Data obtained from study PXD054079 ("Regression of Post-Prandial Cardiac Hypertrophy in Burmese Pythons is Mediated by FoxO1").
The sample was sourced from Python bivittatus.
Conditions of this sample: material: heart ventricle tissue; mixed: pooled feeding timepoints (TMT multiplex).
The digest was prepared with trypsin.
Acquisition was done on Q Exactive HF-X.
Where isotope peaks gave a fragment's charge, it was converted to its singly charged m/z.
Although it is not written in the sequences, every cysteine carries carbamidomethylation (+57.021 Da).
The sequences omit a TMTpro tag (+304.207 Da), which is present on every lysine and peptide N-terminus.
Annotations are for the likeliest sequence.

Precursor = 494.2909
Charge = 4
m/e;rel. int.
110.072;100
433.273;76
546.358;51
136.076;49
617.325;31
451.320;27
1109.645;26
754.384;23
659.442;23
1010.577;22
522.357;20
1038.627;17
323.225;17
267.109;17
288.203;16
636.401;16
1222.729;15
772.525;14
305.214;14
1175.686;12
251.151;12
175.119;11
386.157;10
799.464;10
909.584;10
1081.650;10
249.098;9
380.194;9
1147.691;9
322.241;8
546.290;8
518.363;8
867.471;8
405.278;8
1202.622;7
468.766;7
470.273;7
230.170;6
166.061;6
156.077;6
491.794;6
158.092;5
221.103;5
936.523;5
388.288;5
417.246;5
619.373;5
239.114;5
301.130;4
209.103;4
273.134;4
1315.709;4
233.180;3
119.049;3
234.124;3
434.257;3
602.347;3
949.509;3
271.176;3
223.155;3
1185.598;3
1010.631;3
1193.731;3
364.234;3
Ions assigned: {"451.320": "y(1) +K", "522.357": "y(2) +A", "636.401": "y(3) +N", "799.464": "y(4) +Y", "936.523": "y(5) +H", "468.766": "y(5)²⁺", "1202.622": "y(7) +HE", "1315.709": "y(8) +I", "433.273": "b(1) +Q", "546.358": "b(2) +I", "659.442": "b(3) +I", "772.525": "b(4) +I", "909.584": "b(5) +H", "1038.627": "b(6) +E", "1175.686": "b(7) +H", "619.373": "y(3)-NH3", "1185.598": "y(7)-NH3", "405.278": "a(1)", "518.363": "a(2)", "1010.631": "a(6)", "1147.691": "a(7)", "223.155": "int(IH-CO)", "239.114": "int(HE-CO)", "249.098": "int(HE-H2O)", "251.151": "int(IH)", "267.109": "int(HE)", "273.134": "int(HY-CO)", "301.130": "int(HY)", "364.234": "int(IIH)", "380.194": "int(IHE)", "110.072": "immonium H", "136.076": "immonium Y", "305.214": "tag ion"}
Leading candidate: QIIIHEHYNAK
Confidence: 99%
Monoisotopic mass: 1973.1344 Da; Mass error: +0.1 ppm; Backbone bonds with an ion: 10 of 10; Neutral mass: 1973.134 Da